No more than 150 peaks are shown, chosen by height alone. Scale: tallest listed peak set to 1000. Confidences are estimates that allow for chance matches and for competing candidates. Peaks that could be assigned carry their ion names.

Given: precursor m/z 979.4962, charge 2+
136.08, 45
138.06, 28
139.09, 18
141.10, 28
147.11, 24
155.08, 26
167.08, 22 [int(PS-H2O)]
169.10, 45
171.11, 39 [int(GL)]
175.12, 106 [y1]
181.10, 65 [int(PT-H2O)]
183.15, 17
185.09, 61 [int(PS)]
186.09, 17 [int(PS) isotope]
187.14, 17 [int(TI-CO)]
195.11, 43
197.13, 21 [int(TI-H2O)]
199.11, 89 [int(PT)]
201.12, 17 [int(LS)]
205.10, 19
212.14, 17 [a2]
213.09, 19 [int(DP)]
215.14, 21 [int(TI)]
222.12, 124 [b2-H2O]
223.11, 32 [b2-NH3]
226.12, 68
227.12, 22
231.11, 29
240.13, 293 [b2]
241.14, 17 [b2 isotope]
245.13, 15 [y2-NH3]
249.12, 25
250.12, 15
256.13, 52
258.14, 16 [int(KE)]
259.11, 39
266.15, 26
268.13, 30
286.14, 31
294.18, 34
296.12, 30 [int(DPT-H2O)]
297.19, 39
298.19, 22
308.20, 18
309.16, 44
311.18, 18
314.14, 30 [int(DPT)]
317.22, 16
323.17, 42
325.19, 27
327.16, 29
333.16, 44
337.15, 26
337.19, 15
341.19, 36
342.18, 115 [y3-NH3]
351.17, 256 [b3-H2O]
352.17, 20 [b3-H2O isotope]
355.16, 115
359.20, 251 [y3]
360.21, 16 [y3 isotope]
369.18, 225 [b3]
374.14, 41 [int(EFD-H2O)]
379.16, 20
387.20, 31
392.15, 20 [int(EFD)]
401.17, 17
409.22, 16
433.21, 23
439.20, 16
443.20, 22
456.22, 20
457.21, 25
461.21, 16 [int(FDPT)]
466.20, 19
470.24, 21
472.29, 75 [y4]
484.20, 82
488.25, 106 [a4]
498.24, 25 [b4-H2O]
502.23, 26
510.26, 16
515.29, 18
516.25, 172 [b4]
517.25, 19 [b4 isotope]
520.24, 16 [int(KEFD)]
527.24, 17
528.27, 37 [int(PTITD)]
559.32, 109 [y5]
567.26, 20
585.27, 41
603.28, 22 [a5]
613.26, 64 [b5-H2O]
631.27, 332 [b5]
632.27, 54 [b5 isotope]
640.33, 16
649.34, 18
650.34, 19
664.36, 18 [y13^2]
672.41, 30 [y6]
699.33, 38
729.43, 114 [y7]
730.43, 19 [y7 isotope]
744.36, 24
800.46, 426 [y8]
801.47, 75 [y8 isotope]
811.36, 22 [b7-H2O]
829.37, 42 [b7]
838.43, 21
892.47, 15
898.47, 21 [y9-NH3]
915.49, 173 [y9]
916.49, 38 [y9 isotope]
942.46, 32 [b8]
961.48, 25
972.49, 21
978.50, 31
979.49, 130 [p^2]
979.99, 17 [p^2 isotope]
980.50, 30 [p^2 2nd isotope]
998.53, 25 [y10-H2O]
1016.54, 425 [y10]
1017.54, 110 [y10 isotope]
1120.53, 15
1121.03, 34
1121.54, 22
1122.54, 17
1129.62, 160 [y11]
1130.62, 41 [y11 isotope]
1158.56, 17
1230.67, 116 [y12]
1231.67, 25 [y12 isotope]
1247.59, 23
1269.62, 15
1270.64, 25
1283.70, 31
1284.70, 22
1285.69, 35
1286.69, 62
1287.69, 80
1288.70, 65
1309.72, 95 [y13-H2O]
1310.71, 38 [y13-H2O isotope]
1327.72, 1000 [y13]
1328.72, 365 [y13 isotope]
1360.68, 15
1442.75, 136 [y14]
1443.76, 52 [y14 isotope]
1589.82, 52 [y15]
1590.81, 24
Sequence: [-17.0265]-QKEFDPTITDAGLSLPSR
Est. probability: 99%
Mods: cyclisation to pyroglutamate on the N-terminus
Theoretical neutral mass: 1956.9793 Da
Precursor error: -0.7 ppm
Explained intensity: 75%
Backbone bonds with an ion: 15 of 17
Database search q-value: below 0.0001
Protein match: Caldesmon 1 (CALD1, A0ABI7WYJ1)
Position in protein: 188-205
Protein's organism: Felis catus
Observed mass: 1956.978 Da

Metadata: The sample comes from Felis catus. Sample conditions: material: brain tissue; health: healthy. Cleaved with trypsin. How were the spectra acquired? On Q Exactive HF, using HCD.